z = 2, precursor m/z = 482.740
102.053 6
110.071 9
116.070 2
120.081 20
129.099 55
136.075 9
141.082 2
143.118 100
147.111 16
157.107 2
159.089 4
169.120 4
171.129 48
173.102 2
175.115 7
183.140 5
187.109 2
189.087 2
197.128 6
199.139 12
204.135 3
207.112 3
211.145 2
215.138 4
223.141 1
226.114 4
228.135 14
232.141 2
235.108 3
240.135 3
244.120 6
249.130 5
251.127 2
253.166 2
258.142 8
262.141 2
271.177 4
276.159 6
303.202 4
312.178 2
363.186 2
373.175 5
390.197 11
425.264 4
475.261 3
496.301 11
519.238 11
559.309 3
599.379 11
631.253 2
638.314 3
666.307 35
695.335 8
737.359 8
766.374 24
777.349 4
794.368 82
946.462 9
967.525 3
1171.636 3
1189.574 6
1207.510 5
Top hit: GLGAFENEK
P(correct): 0.99
Molecular formula: C42H65N11O15
Explained intensity: 49%
Cleavages seen: 7 of 8
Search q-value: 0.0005
Neutral mass: 963.465 Da
Assigned peaks: y_1 at 147.111 | y_2 at 276.159 | y_3 at 390.197 | y_4 at 519.238 | y_5 at 666.307 | y_6 at 737.359 | y_7 at 794.368 | b_3 at 228.135 | y_2-H2O at 258.142 | y_3-NH3 at 373.175 | y_7-NH3 at 777.349 | a_2 at 143.118 | Imm-F at 120.081

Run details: Protein cleavage by trypsin.